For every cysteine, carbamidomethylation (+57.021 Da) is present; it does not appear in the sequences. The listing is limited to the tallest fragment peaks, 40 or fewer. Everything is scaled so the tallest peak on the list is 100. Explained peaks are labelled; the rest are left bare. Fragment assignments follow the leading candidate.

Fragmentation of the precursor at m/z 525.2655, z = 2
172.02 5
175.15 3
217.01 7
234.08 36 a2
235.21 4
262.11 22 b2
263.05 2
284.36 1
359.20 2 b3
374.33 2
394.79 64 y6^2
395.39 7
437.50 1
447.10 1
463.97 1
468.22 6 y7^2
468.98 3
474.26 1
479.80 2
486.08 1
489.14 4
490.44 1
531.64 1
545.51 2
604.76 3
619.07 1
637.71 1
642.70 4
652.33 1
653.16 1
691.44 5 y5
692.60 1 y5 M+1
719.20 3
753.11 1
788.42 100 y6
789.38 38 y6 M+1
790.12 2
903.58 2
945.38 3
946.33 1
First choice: NFPWMNIK (prob. 99%)
Mods: none; Formula: C50H72N12O11S; Monoisotopic mass: 1048.5164 Da; Precursor mass error: +0.0 ppm; Cleavages seen: 3 of 7; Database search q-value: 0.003; Organism: Schizosaccharomyces pombe

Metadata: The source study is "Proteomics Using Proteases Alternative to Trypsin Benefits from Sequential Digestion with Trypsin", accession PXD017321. The sample derives from Schizosaccharomyces pombe OY26. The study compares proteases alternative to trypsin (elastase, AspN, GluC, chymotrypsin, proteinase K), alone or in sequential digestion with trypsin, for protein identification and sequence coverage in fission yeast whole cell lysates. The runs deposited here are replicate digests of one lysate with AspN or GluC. Conditions of this sample: strain: oy26; material: whole cell lysate; extract: in-gel digest with GluC. Proteins were subjected to digestion with Glu-C. Instrument = LTQ Orbitrap Elite; fragmentation = CID. Fragment tolerance: 0.5 m/z.